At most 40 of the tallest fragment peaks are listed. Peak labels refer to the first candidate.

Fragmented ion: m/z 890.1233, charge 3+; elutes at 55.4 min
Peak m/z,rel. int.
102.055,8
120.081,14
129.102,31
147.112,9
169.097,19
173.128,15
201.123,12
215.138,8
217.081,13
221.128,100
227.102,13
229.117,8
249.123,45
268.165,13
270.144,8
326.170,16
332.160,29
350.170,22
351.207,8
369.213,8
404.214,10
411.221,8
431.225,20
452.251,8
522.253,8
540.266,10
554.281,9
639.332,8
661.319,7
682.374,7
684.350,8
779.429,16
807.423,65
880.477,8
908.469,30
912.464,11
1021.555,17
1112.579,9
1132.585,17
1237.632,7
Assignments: immonium E 102.055; immonium F 120.081; y1-H2O 129.102; y1 147.112; int PA 169.097; int TV-CO 173.128; int TV 201.123; int LT 215.138; int SE 217.081; a2 221.128; int PE 227.102; int EV 229.117; b2 249.123; int PAV 268.165; int TPA 270.144; int PEV 326.170; b3-H2O 332.160; b3 350.170; int TPAV 369.213; b7++ 404.214; y3 411.221; b4-H2O 431.225; y4-H2O 522.253; y4 540.266; int PEVID 554.281; y5 639.332; b6-H2O 661.319; a7 779.429; b7 807.423; y8 908.469; y9 1021.555; b10 1132.585; y11 1237.632
Shortlist:
1) TFTVTEKPEVIDASELTPAVT(fo)TYK (prob. 35%)
Observed mass: 2667.348 Da

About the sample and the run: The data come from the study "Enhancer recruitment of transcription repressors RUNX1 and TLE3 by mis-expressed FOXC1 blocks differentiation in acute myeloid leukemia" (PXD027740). Sampled organism(s): Homo sapiens. Recorded for this sample: strain: Fujioka; material: cultured cells, crosslinked nuclear lysate; clinical group: acute myeloid leukemia; treatment: IgG isotype control pull-down; extract: RIME immunoprecipitate. Peptides were produced with trypsin as the protease. The fragmentation method was HCD, and the measurements were made on Q Exactive.